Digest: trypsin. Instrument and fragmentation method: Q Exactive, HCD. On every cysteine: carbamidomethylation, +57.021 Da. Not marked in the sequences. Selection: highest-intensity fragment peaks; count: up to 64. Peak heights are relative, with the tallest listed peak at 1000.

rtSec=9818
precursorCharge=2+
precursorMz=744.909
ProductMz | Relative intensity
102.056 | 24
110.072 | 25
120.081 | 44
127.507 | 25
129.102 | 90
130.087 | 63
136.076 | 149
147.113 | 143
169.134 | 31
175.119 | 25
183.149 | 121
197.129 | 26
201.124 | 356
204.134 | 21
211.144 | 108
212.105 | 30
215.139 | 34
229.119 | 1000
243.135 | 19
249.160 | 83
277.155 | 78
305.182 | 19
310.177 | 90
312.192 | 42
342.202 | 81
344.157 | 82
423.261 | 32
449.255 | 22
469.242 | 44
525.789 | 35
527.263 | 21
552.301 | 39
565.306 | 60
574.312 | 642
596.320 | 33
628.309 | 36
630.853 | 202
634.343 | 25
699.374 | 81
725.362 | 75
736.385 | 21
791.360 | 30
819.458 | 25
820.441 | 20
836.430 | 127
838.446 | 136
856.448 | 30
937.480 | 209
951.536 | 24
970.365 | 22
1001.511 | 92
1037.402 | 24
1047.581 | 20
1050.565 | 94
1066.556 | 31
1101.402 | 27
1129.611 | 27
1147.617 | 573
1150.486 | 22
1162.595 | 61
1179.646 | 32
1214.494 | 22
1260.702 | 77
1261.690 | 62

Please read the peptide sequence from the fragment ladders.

The neutral mass calculated from the precursor m/z 744.909 and charge 2+ is 1487.803 Da.

y ladder (C-terminus first), start = water + proton (19.018):
y1 147.113: +128.095 = K
y2 310.177: +163.064 = Y
y3 423.261: +113.084 = L/I
y4 552.301: +129.040 = E
y5 699.374: +147.073 = F
y6 836.430: +137.056 = H
y7 937.480: +101.050 = T
y8 1050.565: +113.085 = L/I
y9 1147.617: +97.052 = P
y10 1260.702: +113.085 = L/I
From the last y ion up to MH+: 228.11 = a mass that would fit D + L/I, or E + V, or M + P

Stepping through the b ions from the N-terminus, beginning from a proton (1.007):
b2 229.119: +228.112 = a mass that would fit D + L/I, or E + V, or M + P
b3 342.202: +113.083 = L/I
b ion 1066.556: +724.354 = a gap, not read here
b ion 1179.646: +113.090 = L/I
Gap between the last b ion and the whole peptide (MH+, less water): 291.15 = a mass that would fit K + Y

What the steps support is (228.112 Da)LPLTHFELYK; they leave the rest open. L = Leu or Ile.

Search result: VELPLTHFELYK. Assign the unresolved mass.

228.112 Da is VE, whose residues add up to 228.111.
Whole peptide: calculated 1487.802 Da, measured 1487.803.

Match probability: 0.99
Peak labels: 229.119 [b2], 574.312 [y9(2+)], 1147.617 [y9], 201.124 [a2], 937.480 [y7], 630.853 [y10(2+)], 136.076 [imm(Y)], 147.113 [y1], 836.430 [y6], 183.149 [int(LP-CO)], 211.144 [int(LP)], 1050.565 [y8], 310.177 [y2], 129.102 [y1-H2O], 249.160 [int(LY-CO)], 342.202 [b3], 699.374 [y5], 277.155 [int(LY)], 1260.702 [y10], 725.362 [int(PLTHFE)], 130.087 [y1-NH3], 565.306 [y9-H2O(2+)], 120.081 [imm(F)], 469.242 [y7(2+)], 312.192 [int(PLT)], 552.301 [y4], 525.789 [y8(2+)], 215.139 [int(LT)], 596.320 [int(PLTHF)], 1179.646 [b10], 423.261 [y3], 1066.556 [b9], 1129.611 [y9-H2O], 197.129 [int(LT-H2O)], 110.072 [imm(H)], 102.056 [imm(E)], 449.255 [int(PLTH)], 527.263 [int(HFEL)], 243.135 [int(EL)]